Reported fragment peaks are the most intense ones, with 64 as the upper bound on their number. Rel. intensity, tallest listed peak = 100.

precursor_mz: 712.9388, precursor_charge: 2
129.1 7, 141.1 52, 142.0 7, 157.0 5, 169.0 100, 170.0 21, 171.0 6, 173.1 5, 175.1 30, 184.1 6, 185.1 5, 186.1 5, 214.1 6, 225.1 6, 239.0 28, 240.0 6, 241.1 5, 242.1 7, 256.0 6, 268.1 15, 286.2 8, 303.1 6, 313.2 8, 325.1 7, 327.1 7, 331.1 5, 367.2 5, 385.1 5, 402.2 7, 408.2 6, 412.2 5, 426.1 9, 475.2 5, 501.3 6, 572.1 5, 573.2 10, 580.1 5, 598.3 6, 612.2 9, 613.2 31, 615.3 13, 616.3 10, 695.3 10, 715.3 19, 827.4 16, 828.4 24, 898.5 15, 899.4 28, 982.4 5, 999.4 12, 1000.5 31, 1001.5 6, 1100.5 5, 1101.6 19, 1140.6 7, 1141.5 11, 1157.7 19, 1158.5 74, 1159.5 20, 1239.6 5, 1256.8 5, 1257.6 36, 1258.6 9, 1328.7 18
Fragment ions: 175.1 y(1) | 303.1 y(2) | 402.2 y(3) | 501.3 y(4) | 615.3 y(5) | 827.4 y(7) | 898.5 y(8) | 1100.5 y(10) | 1157.7 y(11) | 1256.8 y(12) | 169.0 b(2) | 268.1 b(3) | 325.1 b(4) | 426.1 b(5) | 157.0 y(1)-H2O | 286.2 y(2)-NH3 | 385.1 y(3)-NH3 | 1140.6 y(11)-NH3 | 1239.6 y(12)-NH3 | 408.2 b(5)-H2O | 141.1 a(2)
Shortlist:
1) PAVGTTALVNVVKR (confidence 99%)
Modified residues: none
Molecular formula: C63H113N19O18
Calculated monoisotopic mass: 1423.8511 Da
Mass error: +8.4 ppm
Cleavages seen: 11 of 13
Protein: Uncharacterized protein ORF123 (ORF123, F1D1E6)

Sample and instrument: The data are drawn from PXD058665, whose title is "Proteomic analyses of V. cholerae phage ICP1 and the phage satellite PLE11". Species listed for the study: Vibrio cholerae O1 biovar El Tor str. N16961 and Vibrio phage ICP1_2006_E. Conditions of this sample: strain: ICP1_2006_Dha_E deltaCRISPR deltacas2-3; material: purified ICP1 virions; genotype: PLE-negative host; treatment: infection with ICP1_2006_Dha_E deltaCRISPR deltacas2-3 at MOI 2.5. Peptides were produced with trypsin as the protease. The fragmentation method was HCD, and the measurements were made on Orbitrap Fusion Lumos. Low-resolution MS/MS; allow 0.5 m/z on fragment masses.